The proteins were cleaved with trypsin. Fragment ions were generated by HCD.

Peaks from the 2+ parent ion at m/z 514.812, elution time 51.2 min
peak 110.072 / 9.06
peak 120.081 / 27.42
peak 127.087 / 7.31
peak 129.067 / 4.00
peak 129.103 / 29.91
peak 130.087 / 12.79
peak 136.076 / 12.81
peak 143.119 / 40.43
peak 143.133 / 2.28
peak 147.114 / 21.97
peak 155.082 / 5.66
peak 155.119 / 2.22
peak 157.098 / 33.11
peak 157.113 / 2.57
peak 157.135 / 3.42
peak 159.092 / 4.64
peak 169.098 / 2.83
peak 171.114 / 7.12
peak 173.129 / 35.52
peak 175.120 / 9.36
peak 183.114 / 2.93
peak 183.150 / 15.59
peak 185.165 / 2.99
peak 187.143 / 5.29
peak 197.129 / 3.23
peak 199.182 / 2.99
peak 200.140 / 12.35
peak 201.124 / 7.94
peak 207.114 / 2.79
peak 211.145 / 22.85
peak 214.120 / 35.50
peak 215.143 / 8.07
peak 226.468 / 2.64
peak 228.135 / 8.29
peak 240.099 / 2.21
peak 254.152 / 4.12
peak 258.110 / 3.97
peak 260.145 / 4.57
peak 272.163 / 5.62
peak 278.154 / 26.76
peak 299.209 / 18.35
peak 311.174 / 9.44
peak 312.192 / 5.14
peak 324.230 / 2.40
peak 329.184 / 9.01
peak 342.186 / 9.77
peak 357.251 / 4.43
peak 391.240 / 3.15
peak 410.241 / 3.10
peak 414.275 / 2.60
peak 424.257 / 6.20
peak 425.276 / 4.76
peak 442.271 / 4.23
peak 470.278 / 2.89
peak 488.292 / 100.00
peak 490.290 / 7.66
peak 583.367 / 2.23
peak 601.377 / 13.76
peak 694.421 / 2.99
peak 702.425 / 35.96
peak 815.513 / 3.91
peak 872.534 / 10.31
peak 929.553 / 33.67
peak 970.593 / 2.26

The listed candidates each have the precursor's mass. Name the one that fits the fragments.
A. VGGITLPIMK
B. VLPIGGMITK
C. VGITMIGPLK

A, that is, VGGITLPIMK. b and y ions with a match: 11 for A, 2 for B and 6 for C.

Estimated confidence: secure, 99%
Fragment annotation: 147.114 y(1) | 278.154 y(2) | 391.240 y(3) | 488.292 y(4) | 601.377 y(5) | 702.425 y(6) | 815.513 y(7) | 872.534 y(8) | 929.553 y(9) | 157.098 b(2) | 214.120 b(3) | 130.087 y(1)-NH3 | 260.145 y(2)-H2O | 410.241 b(5)-H2O | 129.103 a(2) | 143.119 GI-CO internal | 171.114 GI internal | 183.150 LP-CO internal | 211.145 LP internal | 228.135 GGI internal | 254.152 GIT-H2O internal | 272.163 GIT internal | 312.192 TLP internal | 324.230 LPI internal | 329.184 GGIT internal | 342.186 PIM internal | 425.276 ITLP internal